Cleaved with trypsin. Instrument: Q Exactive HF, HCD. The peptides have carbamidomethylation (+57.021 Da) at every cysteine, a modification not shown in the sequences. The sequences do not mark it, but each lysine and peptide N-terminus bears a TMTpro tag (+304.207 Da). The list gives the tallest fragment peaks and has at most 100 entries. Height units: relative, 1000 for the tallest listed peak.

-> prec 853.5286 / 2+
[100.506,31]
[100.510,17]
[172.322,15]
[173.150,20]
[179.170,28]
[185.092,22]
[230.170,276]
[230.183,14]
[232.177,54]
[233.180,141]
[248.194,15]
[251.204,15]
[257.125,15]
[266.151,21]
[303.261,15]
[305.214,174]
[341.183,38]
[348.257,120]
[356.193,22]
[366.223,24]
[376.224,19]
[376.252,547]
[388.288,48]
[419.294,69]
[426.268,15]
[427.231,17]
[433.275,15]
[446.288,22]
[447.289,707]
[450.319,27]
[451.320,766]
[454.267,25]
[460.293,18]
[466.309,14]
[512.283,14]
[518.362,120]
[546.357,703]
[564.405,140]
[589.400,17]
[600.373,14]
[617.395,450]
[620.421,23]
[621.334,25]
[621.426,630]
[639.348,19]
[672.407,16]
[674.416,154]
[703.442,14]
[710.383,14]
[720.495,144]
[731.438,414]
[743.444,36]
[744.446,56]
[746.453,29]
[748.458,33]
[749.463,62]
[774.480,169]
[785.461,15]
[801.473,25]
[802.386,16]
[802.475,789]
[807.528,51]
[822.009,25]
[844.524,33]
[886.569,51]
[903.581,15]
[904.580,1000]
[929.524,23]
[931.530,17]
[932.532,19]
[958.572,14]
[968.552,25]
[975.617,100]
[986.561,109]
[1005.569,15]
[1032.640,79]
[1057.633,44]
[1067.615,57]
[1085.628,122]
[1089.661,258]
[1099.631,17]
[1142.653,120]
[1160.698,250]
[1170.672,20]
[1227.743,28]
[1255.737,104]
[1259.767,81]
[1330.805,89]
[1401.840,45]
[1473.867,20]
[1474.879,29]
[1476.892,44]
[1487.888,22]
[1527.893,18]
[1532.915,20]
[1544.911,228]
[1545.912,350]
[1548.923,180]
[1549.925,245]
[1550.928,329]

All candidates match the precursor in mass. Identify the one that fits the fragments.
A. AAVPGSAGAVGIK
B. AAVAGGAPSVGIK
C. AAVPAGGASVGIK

It's B: AAVAGGAPSVGIK.

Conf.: 99%
Matched peaks:
y6: 904.580
b7: 802.475
y1: 451.320
b2: 447.289
b3: 546.357
y3: 621.426
b1: 376.252
b4: 617.395
b6: 731.438
y9: 1089.661
y10: 1160.698
intact tag: 305.214
a7: 774.480
b5: 674.416
y4: 720.495
y2: 564.405
b10: 1085.628
b11: 1142.653
a3: 518.362
a1: 348.257
b9: 986.561
b12: 1255.737
y7: 975.617
y12: 1330.805
y11: 1259.767
y8: 1032.640
a2: 419.294
b10-18: 1067.615
y5: 807.528
y6-18: 886.569
a10: 1057.633
internal PSVG: 341.183
precursor-18(2+): 844.524
a12: 1227.743
b9-18: 968.552
internal PSVGI: 454.267
internal PS: 185.092
a4: 589.400
internal AGGA: 257.125
a6: 703.442
a9: 958.572